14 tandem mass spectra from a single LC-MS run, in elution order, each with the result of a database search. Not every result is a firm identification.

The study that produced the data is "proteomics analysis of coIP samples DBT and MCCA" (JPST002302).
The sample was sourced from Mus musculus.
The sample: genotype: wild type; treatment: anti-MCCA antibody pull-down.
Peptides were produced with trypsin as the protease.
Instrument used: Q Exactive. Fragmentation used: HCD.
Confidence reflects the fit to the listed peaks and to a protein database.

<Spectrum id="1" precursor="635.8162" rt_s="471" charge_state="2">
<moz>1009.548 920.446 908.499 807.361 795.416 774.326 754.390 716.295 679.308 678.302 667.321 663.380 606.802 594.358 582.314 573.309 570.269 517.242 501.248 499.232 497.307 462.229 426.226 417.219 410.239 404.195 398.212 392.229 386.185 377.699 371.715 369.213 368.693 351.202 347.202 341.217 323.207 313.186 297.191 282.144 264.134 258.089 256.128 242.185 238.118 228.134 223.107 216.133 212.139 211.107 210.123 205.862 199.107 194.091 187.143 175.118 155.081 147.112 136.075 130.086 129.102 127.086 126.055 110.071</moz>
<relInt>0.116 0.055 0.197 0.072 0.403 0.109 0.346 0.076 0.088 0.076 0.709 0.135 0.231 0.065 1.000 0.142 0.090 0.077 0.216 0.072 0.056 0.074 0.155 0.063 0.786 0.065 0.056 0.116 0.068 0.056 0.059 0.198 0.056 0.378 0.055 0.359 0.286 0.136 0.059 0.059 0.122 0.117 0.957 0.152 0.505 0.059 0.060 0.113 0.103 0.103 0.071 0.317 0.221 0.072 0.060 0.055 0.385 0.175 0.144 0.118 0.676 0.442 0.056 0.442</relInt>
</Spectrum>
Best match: GPTIKPC(+57.02)P(+15.99)PC(+57.02)K (confidence 0.70); else other (confidence 0.30)
Annotated peaks: a2 127.086, y1-H2O 129.102, y1-NH3 130.086, y1 147.112, b2 155.081, a3 228.134, b3-H2O 238.118, b3 256.128, a4 341.217, b4-H2O 351.202, b7-H2O++ 368.693, b4 369.213, b7++ 377.699, y3-H2O 386.185, y3 404.195, b5 497.307, y4-H2O 499.232, y4 517.242, b6 594.358, b7 754.390, y6 774.326

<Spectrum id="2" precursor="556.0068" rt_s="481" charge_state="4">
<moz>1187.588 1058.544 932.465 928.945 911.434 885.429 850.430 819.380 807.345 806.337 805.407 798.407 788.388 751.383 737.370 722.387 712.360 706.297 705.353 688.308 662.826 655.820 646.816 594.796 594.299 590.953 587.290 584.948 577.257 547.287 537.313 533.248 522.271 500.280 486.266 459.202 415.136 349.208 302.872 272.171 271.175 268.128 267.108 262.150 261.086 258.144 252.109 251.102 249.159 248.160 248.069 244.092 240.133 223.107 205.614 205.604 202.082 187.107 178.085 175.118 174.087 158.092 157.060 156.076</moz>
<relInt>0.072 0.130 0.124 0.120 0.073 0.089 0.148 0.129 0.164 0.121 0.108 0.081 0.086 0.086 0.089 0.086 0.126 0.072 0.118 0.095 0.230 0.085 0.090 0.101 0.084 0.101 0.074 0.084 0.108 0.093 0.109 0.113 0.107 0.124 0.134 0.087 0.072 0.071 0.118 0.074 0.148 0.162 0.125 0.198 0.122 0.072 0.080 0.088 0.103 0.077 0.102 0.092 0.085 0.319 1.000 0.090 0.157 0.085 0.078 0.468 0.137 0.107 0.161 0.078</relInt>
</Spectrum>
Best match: NSYSC(+57.02)SVVHE(+14.02)GLHNHHTTK (confidence 0.30); else other (confidence 0.70)
Annotated peaks: a2 174.087, b2 202.082, y2 248.160, y3 349.208, y4 486.266, y10++ 594.299, y10++ iso1 594.796, y11++ 662.826, y12++ 712.360, y6 737.370, y14++ 805.407, y15++ 885.429, y16++ 928.945, y10 1187.588

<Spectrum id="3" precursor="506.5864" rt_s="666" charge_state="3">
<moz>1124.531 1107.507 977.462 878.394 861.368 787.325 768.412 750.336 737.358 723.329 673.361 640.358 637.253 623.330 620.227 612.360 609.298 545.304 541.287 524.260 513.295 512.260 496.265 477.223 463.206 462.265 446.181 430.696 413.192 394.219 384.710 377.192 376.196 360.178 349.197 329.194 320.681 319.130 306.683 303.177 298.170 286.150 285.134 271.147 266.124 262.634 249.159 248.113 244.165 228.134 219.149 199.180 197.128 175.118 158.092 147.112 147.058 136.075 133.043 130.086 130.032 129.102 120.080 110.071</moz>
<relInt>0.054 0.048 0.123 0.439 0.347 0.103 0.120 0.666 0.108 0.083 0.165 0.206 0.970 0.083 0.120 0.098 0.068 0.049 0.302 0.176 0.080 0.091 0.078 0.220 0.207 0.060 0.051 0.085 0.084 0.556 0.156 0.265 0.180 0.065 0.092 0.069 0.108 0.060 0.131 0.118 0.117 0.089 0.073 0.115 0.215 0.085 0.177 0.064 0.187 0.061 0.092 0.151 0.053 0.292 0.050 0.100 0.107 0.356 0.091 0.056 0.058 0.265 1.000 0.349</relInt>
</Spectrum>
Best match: KGAHFVQLC(+57.02)C(+71.04)QR (confidence 0.90)
Mods: carbamidomethylation on C9 and propionamide on C10
Share of listed intensity explained: 72%
Annotated peaks: H immonium 110.071, b3-H2O++ 120.080, C(cam) immonium 133.043, y1-NH3 158.092, y1 175.118, int VQ 228.134, b5-NH3++ 262.634, int GAH 266.124, b5++ 271.147, int HF 285.134, y2-NH3 286.150, y2 303.177, y4++ 319.130, b6++ 320.681, b7-NH3++ 376.196, b4-NH3 377.192, b7++ 384.710, b4 394.219, int GAHF 413.192, y3 477.223, b9-H2O++ 512.260, a5 513.295, b5-NH3 524.260, b5 541.287, a6 612.360, y4-NH3 620.227, b6-NH3 623.330, y4 637.253, b6 640.358, y5 750.336, b7 768.412, y6-NH3 861.368, y6 878.394, y7 977.462, y8-NH3 1107.507, y8 1124.531

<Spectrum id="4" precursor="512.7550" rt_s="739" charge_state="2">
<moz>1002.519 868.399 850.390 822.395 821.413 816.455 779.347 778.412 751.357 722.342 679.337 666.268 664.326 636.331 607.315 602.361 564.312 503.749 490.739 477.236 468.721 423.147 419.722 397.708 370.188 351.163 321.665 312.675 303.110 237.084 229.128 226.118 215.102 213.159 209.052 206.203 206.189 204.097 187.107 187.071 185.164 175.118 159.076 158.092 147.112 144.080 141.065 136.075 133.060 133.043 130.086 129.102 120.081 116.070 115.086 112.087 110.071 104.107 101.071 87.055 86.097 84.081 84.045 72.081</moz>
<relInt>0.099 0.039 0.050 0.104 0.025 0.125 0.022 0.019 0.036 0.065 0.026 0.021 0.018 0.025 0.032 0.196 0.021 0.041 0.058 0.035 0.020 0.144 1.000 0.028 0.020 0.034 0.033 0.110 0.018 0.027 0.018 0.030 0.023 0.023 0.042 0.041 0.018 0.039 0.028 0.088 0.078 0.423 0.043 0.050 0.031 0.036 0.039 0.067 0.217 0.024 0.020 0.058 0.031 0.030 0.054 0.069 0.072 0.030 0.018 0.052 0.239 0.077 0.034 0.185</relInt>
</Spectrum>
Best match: ADVDAATLAR, carrying a sodium ion in place of a proton (+21.982 Da) at an undetermined site (confidence 0.90)
Annotated peaks: V immonium 72.081, L/I immonium 86.097, R-NH3 immonium 112.087, y1-NH3 158.092, y1 175.118, b2 209.052, y2-NH3 229.128, b4 423.147, y9-NH3++ 468.721, y9++ 477.236, prec-H2O++ 503.749, y6 602.361, b7 666.268, a8 751.357, b8 779.347, y8 816.455, a9 822.395, b9 850.390

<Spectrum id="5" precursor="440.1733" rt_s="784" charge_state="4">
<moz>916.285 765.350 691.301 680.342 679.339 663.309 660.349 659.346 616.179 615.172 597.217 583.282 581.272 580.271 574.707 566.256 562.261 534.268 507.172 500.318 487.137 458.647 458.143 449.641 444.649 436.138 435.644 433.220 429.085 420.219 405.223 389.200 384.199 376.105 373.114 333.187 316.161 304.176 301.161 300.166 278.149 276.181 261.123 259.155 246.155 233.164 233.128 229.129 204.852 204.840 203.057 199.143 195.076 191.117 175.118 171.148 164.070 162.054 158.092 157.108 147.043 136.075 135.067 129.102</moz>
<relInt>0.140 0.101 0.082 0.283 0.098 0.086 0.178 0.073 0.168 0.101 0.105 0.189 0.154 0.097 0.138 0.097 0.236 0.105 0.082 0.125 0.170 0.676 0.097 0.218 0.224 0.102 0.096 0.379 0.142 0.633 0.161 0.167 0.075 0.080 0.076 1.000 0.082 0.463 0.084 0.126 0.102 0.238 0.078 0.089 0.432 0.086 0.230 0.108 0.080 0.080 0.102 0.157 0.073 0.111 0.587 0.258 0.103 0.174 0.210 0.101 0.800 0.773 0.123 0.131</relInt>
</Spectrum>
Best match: RFEEEGNPYYSSAR plus an iron(III) ion in place of three protons (+52.911 Da), site not determined (confidence 0.90)
Annotated peaks: Y immonium 136.075, y1-H2O 157.108, y1-NH3 158.092, y1 175.118, y2-NH3 229.129, int PY-CO 233.128, y2 246.155, int PY 261.123, a2 276.181, b2 304.176, y3-NH3 316.161, y3 333.187, a3 405.223, y4 420.219, b3 433.220, b7++ 458.143, a4 534.268, b4 562.261, y5-NH3 566.256, y5 583.282

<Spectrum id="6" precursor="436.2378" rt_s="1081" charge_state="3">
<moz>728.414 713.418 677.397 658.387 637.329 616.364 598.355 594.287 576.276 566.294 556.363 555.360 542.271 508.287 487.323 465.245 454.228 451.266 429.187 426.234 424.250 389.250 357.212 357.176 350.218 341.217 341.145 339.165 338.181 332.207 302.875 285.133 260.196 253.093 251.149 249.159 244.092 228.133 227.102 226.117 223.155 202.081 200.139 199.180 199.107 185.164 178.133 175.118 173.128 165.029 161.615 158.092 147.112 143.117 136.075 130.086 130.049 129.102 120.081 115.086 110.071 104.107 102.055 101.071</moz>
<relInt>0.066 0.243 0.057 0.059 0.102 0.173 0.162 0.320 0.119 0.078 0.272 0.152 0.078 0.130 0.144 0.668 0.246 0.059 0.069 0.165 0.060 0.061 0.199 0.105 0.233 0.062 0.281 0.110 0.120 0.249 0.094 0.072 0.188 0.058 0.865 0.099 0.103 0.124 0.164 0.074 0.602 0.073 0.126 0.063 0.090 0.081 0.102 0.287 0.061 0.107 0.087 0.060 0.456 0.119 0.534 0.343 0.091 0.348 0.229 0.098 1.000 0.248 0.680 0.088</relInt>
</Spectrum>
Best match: TIVSTAQISETR selected as M+1 (confidence 0.40); else WVRLDADYLR (confidence 0.20); else other (confidence 0.40)
Annotated peaks under the best match: Q immonium 101.071, E immonium 102.055, y1-NH3 158.092, y1 175.118

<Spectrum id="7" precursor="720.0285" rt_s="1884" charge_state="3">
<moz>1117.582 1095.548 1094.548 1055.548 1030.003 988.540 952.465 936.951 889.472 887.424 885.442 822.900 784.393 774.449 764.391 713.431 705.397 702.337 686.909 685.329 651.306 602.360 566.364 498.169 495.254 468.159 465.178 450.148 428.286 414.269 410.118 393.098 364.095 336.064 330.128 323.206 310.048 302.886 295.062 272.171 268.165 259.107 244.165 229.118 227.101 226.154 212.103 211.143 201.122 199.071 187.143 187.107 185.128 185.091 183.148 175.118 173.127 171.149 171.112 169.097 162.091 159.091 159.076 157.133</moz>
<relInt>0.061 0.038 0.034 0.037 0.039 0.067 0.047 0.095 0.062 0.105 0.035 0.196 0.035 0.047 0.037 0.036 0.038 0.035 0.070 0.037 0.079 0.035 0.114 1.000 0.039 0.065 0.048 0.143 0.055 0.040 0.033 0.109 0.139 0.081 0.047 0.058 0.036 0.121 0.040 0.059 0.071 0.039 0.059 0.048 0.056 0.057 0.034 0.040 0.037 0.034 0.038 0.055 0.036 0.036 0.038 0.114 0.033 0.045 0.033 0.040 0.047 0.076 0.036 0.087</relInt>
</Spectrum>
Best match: VSVVEPGNFIAATSLYSPER + a sodium ion in place of a proton (+21.982 Da) (site open) (confidence 0.40); else other (confidence 0.60)
Annotated peaks: b2-H2O 169.097, y1 175.118, b2 187.107, b3-H2O 268.165, y5 651.306, y6 764.391, y16++ 887.424, y17++ 936.951, y8 952.465, y19++ 1030.003, y10 1094.548, y10 iso1 1095.548

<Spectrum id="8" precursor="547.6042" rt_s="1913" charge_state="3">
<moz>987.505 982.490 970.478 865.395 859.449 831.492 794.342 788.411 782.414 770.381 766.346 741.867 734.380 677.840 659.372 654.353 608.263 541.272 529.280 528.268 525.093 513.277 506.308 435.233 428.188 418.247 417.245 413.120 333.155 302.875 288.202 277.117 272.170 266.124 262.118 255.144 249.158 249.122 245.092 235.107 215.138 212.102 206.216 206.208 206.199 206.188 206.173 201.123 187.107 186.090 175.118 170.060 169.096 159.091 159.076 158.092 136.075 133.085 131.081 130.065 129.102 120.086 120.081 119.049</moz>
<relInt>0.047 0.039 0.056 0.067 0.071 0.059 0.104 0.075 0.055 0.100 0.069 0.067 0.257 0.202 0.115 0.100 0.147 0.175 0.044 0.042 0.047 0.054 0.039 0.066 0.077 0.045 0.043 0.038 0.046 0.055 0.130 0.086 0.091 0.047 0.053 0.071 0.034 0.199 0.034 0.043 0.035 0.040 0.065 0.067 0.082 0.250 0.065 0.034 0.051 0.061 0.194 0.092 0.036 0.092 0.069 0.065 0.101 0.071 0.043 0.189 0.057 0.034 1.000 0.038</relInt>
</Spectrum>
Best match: TGQGLEWIGEIYPR plus a sodium ion in place of a proton (+21.982 Da), site not determined (confidence 0.90)
Annotated peaks: a2 131.081, Y immonium 136.075, y1-NH3 158.092, b2 159.076, W immonium 159.091, y1 175.118, y2-NH3 255.144, y2 272.170, y3 435.233, b6 608.263, y11++ 677.840, y6 734.380, y12++ 741.867, a7 766.346, y13++ 770.381, b7 794.342

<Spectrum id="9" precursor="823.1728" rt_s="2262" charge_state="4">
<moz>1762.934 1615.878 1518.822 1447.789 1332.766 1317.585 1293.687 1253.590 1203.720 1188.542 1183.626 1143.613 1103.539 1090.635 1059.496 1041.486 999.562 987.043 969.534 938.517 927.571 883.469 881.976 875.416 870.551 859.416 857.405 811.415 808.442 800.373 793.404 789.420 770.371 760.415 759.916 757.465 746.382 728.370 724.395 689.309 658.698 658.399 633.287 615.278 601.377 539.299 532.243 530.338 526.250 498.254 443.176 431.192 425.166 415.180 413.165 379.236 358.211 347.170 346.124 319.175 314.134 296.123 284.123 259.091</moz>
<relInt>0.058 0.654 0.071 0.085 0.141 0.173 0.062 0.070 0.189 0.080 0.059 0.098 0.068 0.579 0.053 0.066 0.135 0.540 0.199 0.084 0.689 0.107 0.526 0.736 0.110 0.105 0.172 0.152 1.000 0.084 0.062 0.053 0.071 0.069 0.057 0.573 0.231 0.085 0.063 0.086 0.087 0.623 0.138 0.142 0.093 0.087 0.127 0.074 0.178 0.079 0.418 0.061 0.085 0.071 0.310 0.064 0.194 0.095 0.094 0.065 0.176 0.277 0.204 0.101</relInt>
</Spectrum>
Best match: (+42.01)-KM(+15.99)DVTIEPSEEPLFPADELYGIVGANLKR (confidence 0.85); else other (confidence 0.15)
Mods: acetylation on the N-terminus and oxidation on M2
Share of listed intensity explained: 85%
Annotated peaks: int EE 259.091, int PAD 284.123, int EPS-H2O 296.123, int EPS 314.134, int SEE 346.124, int PLF 358.211, y7++ 379.236, int PADE 413.165, int FPAD 431.192, int EPSE 443.176, int PADEL 526.250, y4 530.338, b4 532.243, y15+++ 539.299, y5 601.377, b5-H2O 615.278, b5 633.287, y6 658.399, int PADELY 689.309, y13++ 724.395, b6-H2O 728.370, y7 757.465, y14++ 759.916, y14++ iso1 760.415, y15++ 808.442, b7-CH4SO 811.415, b7-H2O 857.405, y8 870.551, b7 875.416, y16++ 881.976, y9 927.571, y17++ 938.517, y18++ 987.043, b9-H2O 1041.486, b9 1059.496, y10 1090.635, b10 1188.542, y11 1203.720, b11-CH4SO 1253.590, b11 1317.585, y12 1332.766, y13 1447.789, y14 1518.822, y15 1615.878, y16 1762.934

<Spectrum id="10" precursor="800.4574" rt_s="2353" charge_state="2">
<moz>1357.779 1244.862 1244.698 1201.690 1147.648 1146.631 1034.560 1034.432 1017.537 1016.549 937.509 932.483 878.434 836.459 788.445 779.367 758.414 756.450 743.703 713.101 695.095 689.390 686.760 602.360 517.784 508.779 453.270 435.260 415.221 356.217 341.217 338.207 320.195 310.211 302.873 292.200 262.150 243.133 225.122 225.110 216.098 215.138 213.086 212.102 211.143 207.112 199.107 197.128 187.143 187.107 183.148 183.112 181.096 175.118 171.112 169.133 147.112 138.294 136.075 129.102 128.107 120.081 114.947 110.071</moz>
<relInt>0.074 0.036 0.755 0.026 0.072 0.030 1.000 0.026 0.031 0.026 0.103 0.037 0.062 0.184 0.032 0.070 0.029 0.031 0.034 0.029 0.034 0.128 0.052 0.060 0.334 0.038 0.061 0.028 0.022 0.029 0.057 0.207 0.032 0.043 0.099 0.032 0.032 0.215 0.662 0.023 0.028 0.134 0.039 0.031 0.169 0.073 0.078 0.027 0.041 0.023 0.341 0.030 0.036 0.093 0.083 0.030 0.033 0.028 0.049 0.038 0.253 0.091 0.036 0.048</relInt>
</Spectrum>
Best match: (+42.01)-ISLPLPTFSSLNLR (confidence 0.85); else other (confidence 0.15)
Mods: acetylation on the N-terminus
Share of listed intensity explained: 80%
Annotated peaks: F immonium 120.081, a1 128.107, int PT-CO 171.112, y1 175.118, int PT-H2O 181.096, int LP-CO 183.148, int PT 199.107, int LP 211.143, a2 215.138, b2-H2O 225.122, b2 243.133, b3-H2O 338.207, int LNL 341.217, b3 356.217, b4-H2O 435.260, b4 453.270, y9-H2O++ 508.779, y9++ 517.784, y5 602.360, y6 689.390, y7 836.459, y8 937.509, y9-H2O 1016.549, y9-NH3 1017.537, y9 1034.560, y10 1147.648, y11 1244.698, y12 1357.779

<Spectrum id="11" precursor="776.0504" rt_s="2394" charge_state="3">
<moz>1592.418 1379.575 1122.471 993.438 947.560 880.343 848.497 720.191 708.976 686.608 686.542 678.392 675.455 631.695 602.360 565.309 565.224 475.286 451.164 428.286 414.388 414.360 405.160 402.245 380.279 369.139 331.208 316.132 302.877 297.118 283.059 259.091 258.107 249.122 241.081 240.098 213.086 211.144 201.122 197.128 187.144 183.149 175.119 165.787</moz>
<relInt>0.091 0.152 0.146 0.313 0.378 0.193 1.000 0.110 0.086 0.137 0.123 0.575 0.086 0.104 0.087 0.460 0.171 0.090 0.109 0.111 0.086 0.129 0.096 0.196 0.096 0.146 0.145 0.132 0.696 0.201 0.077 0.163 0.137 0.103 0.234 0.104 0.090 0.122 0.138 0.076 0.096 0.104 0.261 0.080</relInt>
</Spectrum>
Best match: Q(+0.98)GQYSPM(+15.99)AIEEQVAVIYAGVR (confidence 0.50); else QGQ(+0.98)YSPM(+15.99)AIEEQVAVIYAGVR (confidence 0.35); else Q(+0.98)GQYSP(+15.99)MAIEEQVAVIYAGVR (confidence 0.05)
Annotated peaks under the best match: y1 175.119, int EQ-H2O 240.098, int EE-H2O 241.081, int EQ 258.107, int EE 259.091, b3-H2O 297.118, int PM(+15.99)A 316.132, y3 331.208, y4 402.245, b5 565.224, y5 565.309, y6 678.392, y8 848.497, b8 880.343, y9 947.560, b9 993.438, b10 1122.471, b12 1379.575

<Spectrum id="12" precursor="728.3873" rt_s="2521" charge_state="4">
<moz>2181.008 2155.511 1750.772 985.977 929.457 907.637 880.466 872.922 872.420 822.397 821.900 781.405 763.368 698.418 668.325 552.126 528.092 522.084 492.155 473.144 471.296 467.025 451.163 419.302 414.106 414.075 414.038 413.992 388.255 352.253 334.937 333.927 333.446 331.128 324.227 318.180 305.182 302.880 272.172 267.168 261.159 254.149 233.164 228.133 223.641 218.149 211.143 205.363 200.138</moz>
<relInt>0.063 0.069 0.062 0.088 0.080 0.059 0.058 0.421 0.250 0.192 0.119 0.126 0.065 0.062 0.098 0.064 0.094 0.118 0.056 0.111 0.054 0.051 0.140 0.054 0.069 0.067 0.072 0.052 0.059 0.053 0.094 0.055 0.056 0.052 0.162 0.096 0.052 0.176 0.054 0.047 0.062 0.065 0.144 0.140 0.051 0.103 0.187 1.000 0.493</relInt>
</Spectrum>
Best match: NIPLLFLQNITGFMVGRDYEAEGIAK selected as M+1 (confidence 0.90)
Mods: none
Share of listed intensity explained: 36%
Annotated peaks: a2 200.138, y2 218.149, b2 228.133, int IPL 324.227, y4 388.255, int PLLF 471.296, b6 698.418, y15++ 821.900, y15++ iso1 822.397, y16++ 872.420, y16++ iso1 872.922, y18++ 985.977

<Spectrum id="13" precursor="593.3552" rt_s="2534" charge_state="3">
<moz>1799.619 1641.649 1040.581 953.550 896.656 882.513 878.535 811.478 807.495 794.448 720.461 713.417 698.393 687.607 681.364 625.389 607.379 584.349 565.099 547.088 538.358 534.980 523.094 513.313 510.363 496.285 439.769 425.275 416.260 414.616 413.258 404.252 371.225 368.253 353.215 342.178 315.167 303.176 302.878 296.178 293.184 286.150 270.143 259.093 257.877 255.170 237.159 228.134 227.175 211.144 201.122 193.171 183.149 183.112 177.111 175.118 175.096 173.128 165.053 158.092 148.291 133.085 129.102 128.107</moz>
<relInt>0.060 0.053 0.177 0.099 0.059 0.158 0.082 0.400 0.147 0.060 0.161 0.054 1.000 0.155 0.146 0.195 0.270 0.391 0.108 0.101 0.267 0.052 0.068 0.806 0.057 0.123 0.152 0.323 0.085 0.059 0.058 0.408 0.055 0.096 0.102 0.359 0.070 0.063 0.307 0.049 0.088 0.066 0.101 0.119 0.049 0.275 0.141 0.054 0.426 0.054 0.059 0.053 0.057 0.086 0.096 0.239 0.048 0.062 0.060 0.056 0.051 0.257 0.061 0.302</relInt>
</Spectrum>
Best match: (+42.01)-LVLGLSLSAALNAPIQR (confidence 0.80); else other (confidence 0.20)
Annotated peaks: a1 128.107, y1-NH3 158.092, int LS-CO 173.128, y1 175.118, int LS-H2O 183.112, int PI-CO 183.149, int LS 201.122, int PI 211.144, a2 227.175, int LN 228.134, b2-H2O 237.159, b2 255.170, y2-NH3 286.150, y2 303.176, b3 368.253, int LGLS 371.225, y3 416.260, b4 425.275, y4-NH3 496.285, a5 510.363, y4 513.313, b5 538.358, y5 584.349, b6-H2O 607.379, b6 625.389, y6-NH3 681.364, y6 698.393, b7-H2O 720.461, y7-NH3 794.448, b8-H2O 807.495, y7 811.478, b9-H2O 878.535, y8 882.513, y9 953.550, y10 1040.581

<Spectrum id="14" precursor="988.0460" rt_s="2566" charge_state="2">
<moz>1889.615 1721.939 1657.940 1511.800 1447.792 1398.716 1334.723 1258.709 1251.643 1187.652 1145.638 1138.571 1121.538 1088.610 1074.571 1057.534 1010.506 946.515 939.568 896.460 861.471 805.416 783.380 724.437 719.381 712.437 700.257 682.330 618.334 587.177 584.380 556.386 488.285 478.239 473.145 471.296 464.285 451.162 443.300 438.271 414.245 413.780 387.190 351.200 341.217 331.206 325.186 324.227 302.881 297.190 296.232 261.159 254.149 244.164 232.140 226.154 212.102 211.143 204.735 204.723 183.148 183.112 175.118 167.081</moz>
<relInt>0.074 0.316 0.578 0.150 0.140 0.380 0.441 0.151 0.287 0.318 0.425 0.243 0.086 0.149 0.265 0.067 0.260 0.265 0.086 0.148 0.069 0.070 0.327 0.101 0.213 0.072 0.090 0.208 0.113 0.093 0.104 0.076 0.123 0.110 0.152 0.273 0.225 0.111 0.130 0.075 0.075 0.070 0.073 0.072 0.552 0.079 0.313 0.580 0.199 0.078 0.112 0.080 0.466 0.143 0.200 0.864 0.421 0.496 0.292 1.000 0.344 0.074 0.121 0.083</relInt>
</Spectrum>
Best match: (+26.02)-NIPLLFLQNITGFM(+15.99)VGR (confidence 0.85); else other (confidence 0.15)
Mods: an acetaldehyde adduct on the N-terminus and oxidation on M14
Share of listed intensity explained: 55%
Annotated peaks: y1 175.118, a2 226.154, y2 232.140, b2 254.149, int IPL 324.227, y3 331.206, b3 351.200, y4-CH4SO 414.245, b4 464.285, int PLLF 471.296, y4 478.239, int PLLFL 584.380, y6-CH4SO 618.334, y6 682.330, int PLLFLQ 712.437, y7-CH4SO 719.381, b6 724.437, y7 783.380, y15++ 861.471, y8 896.460, y9 1010.506, y10-CH4SO 1074.571, y10-NH3 1121.538, y10 1138.571, y11-CH4SO 1187.652, y11 1251.643, y12-CH4SO 1334.723, y12 1398.716, y13-CH4SO 1447.792, y13 1511.800, y15-CH4SO 1657.940, y15 1721.939